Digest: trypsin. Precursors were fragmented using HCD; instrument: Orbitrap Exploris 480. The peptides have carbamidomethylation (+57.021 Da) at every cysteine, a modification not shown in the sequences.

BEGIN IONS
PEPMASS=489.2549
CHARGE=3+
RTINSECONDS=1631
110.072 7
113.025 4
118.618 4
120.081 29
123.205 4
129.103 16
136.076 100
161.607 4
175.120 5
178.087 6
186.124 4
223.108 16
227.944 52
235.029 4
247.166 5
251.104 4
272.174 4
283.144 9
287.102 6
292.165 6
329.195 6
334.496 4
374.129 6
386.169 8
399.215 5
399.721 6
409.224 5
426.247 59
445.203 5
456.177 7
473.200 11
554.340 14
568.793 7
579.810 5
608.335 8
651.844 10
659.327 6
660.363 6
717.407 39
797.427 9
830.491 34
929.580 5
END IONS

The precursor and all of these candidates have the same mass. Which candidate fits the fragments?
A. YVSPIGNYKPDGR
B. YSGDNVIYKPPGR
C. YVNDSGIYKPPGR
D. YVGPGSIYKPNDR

B = YSGDNVIYKPPGR. Looking at matched b and y ions, we get 2 for A, 10 for B, 7 for C and 2 for D.

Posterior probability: 0.99
Annotated peaks: {"Imm-Y": 136.076, "y4": 426.247, "y6": 717.407, "y7": 830.491, "a2": 223.108, "y5": 554.340, "y12++": 651.844, "int. GDNV": 386.169, "y11++": 608.335, "int. SGDN": 374.129, "y3": 329.195, "int. YK": 292.165, "y10++": 579.810, "y4-NH3": 409.224, "y1": 175.120, "b2": 251.104}